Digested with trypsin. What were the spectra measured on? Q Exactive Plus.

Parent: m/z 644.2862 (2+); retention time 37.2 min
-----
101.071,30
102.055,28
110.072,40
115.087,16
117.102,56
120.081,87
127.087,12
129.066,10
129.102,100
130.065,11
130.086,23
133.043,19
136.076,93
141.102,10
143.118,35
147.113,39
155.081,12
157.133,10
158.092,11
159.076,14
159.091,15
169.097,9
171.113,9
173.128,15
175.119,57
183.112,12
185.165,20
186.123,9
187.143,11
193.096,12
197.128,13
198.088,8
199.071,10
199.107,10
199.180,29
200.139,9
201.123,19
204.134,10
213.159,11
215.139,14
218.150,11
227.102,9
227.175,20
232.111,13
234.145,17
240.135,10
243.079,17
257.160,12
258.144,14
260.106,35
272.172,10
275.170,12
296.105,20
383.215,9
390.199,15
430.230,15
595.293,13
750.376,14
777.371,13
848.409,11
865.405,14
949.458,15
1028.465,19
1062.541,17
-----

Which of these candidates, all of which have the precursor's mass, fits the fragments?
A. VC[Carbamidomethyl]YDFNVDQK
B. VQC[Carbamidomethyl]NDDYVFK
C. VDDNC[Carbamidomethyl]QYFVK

It's A: VC[Carbamidomethyl]YDFNVDQK. b and y ions that find a matching peak: 7 for A, 1 for B and 1 for C.

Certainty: 0.99
Ions assigned: 147.113 [y1 +K] | 275.170 [y2 +Q] | 390.199 [y3 +D] | 750.376 [y6 +FNV] | 865.405 [y7 +D] | 1028.465 [y8 +Y] | 260.106 [b2 +VC[Carbamidomethyl]] | 129.102 [y1-H2O] | 130.086 [y1-NH3] | 257.160 [y2-H2O] | 258.144 [y2-NH3] | 232.111 [a2] | 101.071 [immonium Q] | 120.081 [immonium F] | 133.043 [immonium C(cam)] | 136.076 [immonium Y]